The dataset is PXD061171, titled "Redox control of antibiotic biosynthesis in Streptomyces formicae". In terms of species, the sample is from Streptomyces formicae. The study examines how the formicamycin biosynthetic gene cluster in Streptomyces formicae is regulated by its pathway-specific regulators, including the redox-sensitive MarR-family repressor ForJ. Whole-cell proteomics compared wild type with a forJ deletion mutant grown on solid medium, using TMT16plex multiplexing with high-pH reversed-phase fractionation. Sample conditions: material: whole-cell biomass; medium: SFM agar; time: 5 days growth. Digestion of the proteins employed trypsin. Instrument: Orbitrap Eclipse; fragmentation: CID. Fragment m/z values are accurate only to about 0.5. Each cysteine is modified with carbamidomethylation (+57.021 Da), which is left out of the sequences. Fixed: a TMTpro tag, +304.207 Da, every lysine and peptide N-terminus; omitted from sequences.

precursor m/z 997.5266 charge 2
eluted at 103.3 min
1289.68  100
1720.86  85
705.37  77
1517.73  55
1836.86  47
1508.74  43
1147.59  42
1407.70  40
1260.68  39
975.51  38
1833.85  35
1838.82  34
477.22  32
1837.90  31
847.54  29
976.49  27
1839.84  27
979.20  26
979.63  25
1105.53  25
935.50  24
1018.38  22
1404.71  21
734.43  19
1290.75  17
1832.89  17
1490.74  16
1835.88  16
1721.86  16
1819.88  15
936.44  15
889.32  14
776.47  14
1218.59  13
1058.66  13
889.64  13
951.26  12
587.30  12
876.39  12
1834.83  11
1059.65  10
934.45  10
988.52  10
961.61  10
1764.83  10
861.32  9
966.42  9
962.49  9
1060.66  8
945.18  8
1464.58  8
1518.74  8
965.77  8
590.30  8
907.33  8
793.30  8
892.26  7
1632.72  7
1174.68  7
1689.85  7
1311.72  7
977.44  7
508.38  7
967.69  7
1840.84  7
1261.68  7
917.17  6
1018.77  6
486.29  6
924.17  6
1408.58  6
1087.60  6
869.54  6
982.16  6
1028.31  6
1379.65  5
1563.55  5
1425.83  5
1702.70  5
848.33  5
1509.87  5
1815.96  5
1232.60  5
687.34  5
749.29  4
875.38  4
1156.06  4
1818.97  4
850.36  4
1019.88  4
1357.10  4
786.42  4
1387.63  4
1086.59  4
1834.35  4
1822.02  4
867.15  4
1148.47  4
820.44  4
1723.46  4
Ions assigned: b2 (477.22), y4 (486.29), y5 (587.30), b3 (590.30), b4-H2O (687.34), b4 (705.37), y6 (734.43), b5 (776.47), y7 (847.54), b6 (889.64), y8 (976.49), y8 isotope (977.44), p-H2O++ (988.52), y9-H2O (1087.60), y9 (1105.53), b8 (1147.59), b8 isotope (1148.47), y10 (1218.59), b9 (1260.68), b9 isotope (1261.68), y11 (1289.68), y11 isotope (1290.75), y12-NH3 (1387.63), y12 (1404.71), b10 (1407.70), b10 isotope (1408.58), b11-H2O (1490.74), b11 (1508.74), b11 isotope (1509.87), y13 (1517.73), y13 isotope (1518.74), y14 (1632.72), b13 (1720.86), b13 isotope (1721.86), b14 (1819.88)
Plausible peptides:
  GDLDALEELFTPDVR - very high
Elemental formula: C82[13C]7H141N19[15N]2O30; Intensity explained: 54%; Backbone bonds with an ion: 13 of 14; Source protein: SnoaL-like domain-containing protein (KY5_0817, A0A291Q2X2); Neutral mass: 1993.039 Da